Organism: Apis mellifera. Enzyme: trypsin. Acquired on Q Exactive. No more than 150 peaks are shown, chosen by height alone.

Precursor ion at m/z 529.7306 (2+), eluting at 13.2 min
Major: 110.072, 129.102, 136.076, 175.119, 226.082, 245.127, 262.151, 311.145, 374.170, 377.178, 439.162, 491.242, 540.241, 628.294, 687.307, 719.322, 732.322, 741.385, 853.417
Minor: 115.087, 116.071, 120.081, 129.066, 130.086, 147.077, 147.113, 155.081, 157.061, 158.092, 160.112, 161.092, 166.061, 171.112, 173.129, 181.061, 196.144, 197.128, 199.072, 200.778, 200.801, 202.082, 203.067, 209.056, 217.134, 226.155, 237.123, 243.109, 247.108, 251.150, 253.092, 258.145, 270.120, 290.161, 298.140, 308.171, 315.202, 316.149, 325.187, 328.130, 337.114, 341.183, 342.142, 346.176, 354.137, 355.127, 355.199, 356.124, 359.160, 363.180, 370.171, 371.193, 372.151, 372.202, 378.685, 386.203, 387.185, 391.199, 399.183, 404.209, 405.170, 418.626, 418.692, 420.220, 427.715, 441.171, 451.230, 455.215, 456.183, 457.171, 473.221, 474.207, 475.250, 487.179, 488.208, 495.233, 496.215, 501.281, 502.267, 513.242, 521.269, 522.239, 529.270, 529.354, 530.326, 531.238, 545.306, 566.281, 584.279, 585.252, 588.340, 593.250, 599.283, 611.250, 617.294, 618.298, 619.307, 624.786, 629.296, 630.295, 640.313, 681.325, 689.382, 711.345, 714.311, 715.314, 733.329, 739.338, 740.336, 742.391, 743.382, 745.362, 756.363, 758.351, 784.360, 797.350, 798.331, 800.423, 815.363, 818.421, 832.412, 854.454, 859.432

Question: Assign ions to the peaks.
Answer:
* 120.081 = Imm-F
* 136.076 = Imm-Y
* 158.092 = y1-NH3
* 175.119 = y1
* 226.082 = b2-H2O
* 245.127 = y2-NH3
* 262.151 = y2
* 354.137 = b3-H2O
* 355.127 = b3-NH3
* 372.151 = b3
* 377.178 = y3
* 399.183 = y6-H2O(2+)
* 540.241 = y4
* 687.307 = y5
* 797.350 = y6-H2O
* 815.363 = y6

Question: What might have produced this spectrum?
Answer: ENQFYDSR (confidence 99%)